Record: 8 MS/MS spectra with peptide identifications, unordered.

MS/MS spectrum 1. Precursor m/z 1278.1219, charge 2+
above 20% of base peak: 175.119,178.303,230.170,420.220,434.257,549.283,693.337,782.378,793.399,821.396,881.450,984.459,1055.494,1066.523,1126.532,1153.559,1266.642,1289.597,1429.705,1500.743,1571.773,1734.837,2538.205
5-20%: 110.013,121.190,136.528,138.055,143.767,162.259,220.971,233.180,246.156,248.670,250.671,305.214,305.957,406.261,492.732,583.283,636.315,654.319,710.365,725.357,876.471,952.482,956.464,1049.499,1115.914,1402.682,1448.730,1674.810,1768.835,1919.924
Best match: (tmtpro)-EDSGQYAAYISNAVGAAYSSAR
Posterior probability: 99%
Peak identities: [(175.119, "y1+"), (246.156, "y2+"), (305.214, "tag ion"), (406.261, "a1+"), (420.220, "y4+"), (434.257, "b1+"), (549.283, "b2+"), (583.283, "y5+"), (636.315, "b3+"), (654.319, "y6+"), (693.337, "b4+"), (725.357, "y7+"), (782.378, "y8+"), (793.399, "a5+"), (821.396, "b5+"), (881.450, "y9+"), (952.482, "y10+"), (956.464, "a6+"), (984.459, "b6+"), (1049.499, "y11-NH3+"), (1055.494, "b7+"), (1066.523, "y11+"), (1126.532, "b8+"), (1153.559, "y12+"), (1266.642, "y13+"), (1289.597, "b9+"), (1402.682, "b10+"), (1429.705, "y14+"), (1500.743, "y15+"), (1571.773, "y16+"), (1734.837, "y17+"), (1919.924, "y19+")]

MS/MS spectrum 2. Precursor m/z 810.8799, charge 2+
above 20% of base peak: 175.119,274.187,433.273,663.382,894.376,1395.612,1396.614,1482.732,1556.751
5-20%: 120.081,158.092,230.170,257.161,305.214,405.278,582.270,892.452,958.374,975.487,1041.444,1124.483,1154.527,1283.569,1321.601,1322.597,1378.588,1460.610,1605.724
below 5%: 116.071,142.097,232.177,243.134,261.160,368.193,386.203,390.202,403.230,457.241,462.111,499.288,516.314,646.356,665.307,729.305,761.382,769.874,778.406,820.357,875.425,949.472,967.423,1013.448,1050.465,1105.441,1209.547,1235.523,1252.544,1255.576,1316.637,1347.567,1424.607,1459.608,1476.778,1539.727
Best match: [+304.2071]-QC[+45.9877]M[+15.9949]NDFLEVR
Posterior probability: 90%
Peak identities: [(120.081, "imm(F)"), (158.092, "y1-NH3+"), (175.119, "y1+"), (257.161, "y2-NH3+"), (274.187, "y2+"), (305.214, "tag ion"), (386.203, "y3-NH3+"), (390.202, "int. FLE"), (403.230, "y3+"), (405.278, "a1+"), (433.273, "b1+"), (499.288, "y4-NH3+"), (516.314, "y4+"), (582.270, "b2+"), (646.356, "y5-NH3+"), (663.382, "y5+"), (665.307, "b3-CH4SO+"), (729.305, "b3+"), (761.382, "y6-NH3+"), (778.406, "y6+"), (875.425, "y7-NH3+"), (892.452, "y7+"), (894.376, "b5-CH4SO+"), (958.374, "b5+"), (975.487, "y8-CH4SO+"), (1041.444, "b6-CH4SO+"), (1105.441, "b6+"), (1124.483, "y9-CH4SO+"), (1154.527, "b7-CH4SO+"), (1283.569, "b8-CH4SO+"), (1347.567, "b8+")]

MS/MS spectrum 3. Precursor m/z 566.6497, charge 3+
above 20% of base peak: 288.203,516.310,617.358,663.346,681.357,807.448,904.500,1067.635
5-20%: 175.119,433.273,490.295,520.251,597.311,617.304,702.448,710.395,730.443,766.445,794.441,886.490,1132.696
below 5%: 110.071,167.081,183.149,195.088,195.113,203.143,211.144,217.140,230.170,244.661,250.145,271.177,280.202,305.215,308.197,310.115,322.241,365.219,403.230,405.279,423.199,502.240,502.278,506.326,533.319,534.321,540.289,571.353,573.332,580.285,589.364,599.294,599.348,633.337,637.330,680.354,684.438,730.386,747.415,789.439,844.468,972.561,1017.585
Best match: (tmtpro)-QTM(ox)IPPLGHDLR
Posterior probability: 99%
Peak identities: [(110.071, "imm(H)"), (175.119, "y1+"), (183.149, "int. IP-CO"), (195.088, "int. GH"), (195.113, "int. PP"), (211.144, "int. IP"), (271.177, "y2-NH3+"), (288.203, "y2+"), (305.215, "tag ion"), (308.197, "int. IPP"), (310.115, "int. GHD"), (365.219, "int. PPLG"), (403.230, "y3+"), (405.279, "a1+"), (423.199, "int. LGHD"), (433.273, "b1+"), (502.278, "int. PPLGH"), (506.326, "a2+"), (516.310, "b2-H2O+"), (520.251, "int. PLGHD"), (534.321, "b2+"), (540.289, "y4+"), (580.285, "y5-NH3+"), (597.311, "y5+"), (617.304, "int. PPLGHD"), (617.358, "b3-CH4SO+"), (633.337, "y11++"), (663.346, "b3-H2O+"), (681.357, "b3+"), (710.395, "y6+"), (730.443, "b4-CH4SO+"), (766.445, "a4+"), (789.439, "y7-H2O+"), (794.441, "b4+"), (807.448, "y7+"), (886.490, "y8-H2O+"), (904.500, "y8+"), (1017.585, "y9+")]

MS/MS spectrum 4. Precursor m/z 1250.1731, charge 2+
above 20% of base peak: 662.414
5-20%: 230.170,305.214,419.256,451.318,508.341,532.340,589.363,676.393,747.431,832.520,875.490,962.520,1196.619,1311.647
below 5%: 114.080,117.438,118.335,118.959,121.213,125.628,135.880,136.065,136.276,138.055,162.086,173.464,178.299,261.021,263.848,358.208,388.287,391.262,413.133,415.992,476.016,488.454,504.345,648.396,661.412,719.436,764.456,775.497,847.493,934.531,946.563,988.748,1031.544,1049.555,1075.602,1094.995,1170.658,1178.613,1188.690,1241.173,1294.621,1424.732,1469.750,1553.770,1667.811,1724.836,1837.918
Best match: (tmtpro)-NLGSAQSSFDLENGLPGGK(tmtpro)
Posterior probability: 99%
Peak identities: [(305.214, "tag ion"), (391.262, "a1+"), (419.256, "b1+"), (451.318, "y1+"), (504.345, "a2+"), (508.341, "y2+"), (532.340, "b2+"), (589.363, "b3+"), (648.396, "a4+"), (662.414, "y4+"), (676.393, "b4+"), (719.436, "a5+"), (747.431, "b5+"), (775.497, "y5+"), (832.520, "y6+"), (847.493, "a6+"), (875.490, "b6+"), (934.531, "a7+"), (946.563, "y7+"), (962.520, "b7+"), (1031.544, "b8-H2O+"), (1049.555, "b8+"), (1075.602, "y8+"), (1178.613, "b9-H2O+"), (1188.690, "y9+"), (1196.619, "b9+"), (1241.173, "precursor-H2O++"), (1294.621, "b10-NH3+"), (1311.647, "b10+"), (1424.732, "b11+"), (1553.770, "b12+"), (1667.811, "b13+"), (1724.836, "b14+"), (1837.918, "b15+")]

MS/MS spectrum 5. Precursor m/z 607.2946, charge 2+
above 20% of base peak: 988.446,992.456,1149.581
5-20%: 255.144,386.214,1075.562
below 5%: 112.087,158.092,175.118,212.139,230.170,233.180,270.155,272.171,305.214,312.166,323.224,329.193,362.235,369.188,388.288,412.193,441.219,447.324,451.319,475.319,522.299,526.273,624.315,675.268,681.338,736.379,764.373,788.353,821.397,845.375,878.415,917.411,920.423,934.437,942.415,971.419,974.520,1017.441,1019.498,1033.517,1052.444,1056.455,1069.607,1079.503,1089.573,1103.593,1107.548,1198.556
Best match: [+304.2071]-GLC[+45.9877]GM[+15.9949]GGPR
Posterior probability: 90%
Peak identities: [(112.087, "imm(R-NH3)"), (158.092, "y1-NH3+"), (175.118, "y1+"), (255.144, "y2-NH3+"), (272.171, "y2+"), (305.214, "tag ion"), (312.166, "y3-NH3+"), (329.193, "y3+"), (362.235, "b1+"), (369.188, "y4-NH3+"), (386.214, "y4+"), (447.324, "a2+"), (475.319, "b2+"), (526.273, "y6-CH4SO+"), (624.315, "b3+"), (675.268, "y7-CH4SO+"), (681.338, "b4+"), (764.373, "b5-CH4SO+"), (788.353, "y8-CH4SO+"), (821.397, "b6-CH4SO+"), (878.415, "b7-CH4SO+"), (942.415, "b7+")]

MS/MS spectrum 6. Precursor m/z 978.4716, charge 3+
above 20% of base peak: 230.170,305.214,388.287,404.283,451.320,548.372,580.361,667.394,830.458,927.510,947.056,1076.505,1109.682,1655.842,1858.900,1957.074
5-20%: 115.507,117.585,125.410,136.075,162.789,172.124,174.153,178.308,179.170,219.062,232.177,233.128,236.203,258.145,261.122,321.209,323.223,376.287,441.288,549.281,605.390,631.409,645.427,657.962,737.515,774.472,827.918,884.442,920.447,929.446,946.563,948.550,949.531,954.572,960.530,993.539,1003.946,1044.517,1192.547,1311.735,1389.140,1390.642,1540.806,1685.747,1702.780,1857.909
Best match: [+304.2071]-K[+304.2071]GSLDSDNDDSDC[+45.9877]PYSEK[+304.2071]
Posterior probability: 90%
Peak identities: [(136.075, "imm(Y)"), (233.128, "int. PY-CO"), (258.145, "int. GSL"), (261.122, "int. PY"), (305.214, "tag ion"), (441.288, "b3++"), (451.320, "y1+"), (580.361, "y2+"), (667.394, "y3+"), (737.515, "b1+"), (830.458, "y4+"), (920.447, "b12-H2O++"), (927.510, "y5+"), (929.446, "b12++"), (1003.946, "b13++"), (1076.505, "y6+"), (1109.682, "b5+"), (1311.735, "b7+"), (1540.806, "b9+"), (1655.842, "b10+"), (1857.909, "b12+")]

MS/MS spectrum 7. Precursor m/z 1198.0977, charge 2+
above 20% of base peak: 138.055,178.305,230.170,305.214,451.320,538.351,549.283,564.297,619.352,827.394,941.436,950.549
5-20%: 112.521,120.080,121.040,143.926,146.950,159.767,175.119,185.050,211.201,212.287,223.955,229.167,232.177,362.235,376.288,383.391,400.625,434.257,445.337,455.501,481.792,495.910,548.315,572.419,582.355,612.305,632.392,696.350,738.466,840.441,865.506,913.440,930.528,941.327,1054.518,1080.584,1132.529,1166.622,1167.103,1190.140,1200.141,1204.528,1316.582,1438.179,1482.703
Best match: [+304.2071]-EDFMNIC[+45.9877]IEPDTVSK[+304.2071]
Posterior probability: 90%
Peak identities: [(120.080, "imm(F)"), (305.214, "tag ion"), (434.257, "b1+"), (451.320, "y1+"), (538.351, "y2+"), (549.283, "b2+"), (696.350, "b3+"), (738.466, "y4+"), (827.394, "b4+"), (913.440, "a5+"), (941.436, "b5+"), (950.549, "y6+"), (1054.518, "b6+")]

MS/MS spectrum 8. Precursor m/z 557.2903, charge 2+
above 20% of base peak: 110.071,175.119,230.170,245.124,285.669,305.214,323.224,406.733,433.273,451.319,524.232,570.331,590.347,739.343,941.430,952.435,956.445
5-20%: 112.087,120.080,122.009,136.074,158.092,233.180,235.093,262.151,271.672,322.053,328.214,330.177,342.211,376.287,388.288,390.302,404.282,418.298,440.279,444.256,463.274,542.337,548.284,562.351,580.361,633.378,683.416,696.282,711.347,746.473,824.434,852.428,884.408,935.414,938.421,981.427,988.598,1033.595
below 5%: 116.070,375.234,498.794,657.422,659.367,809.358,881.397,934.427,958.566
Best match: [+304.2071]-LGDC[+45.9877]ISR
Posterior probability: 90%
Peak identities: [(112.087, "imm(R-NH3)"), (158.092, "y1-NH3+"), (175.119, "y1+"), (245.124, "y2-NH3+"), (262.151, "y2+"), (305.214, "tag ion"), (322.053, "int. GDC[+45.9877]"), (375.234, "y3+"), (390.302, "a1+"), (418.298, "b1+"), (524.232, "y4+"), (548.284, "precursor-H2O++"), (562.351, "a3+"), (590.347, "b3+"), (696.282, "y6+"), (711.347, "a4+"), (739.343, "b4+"), (824.434, "a5+"), (852.428, "b5+")]

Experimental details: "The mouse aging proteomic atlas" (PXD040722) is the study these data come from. This one is from Mus musculus. Proteins were subjected to digestion with trypsin. The spectra were recorded on Orbitrap Fusion Lumos.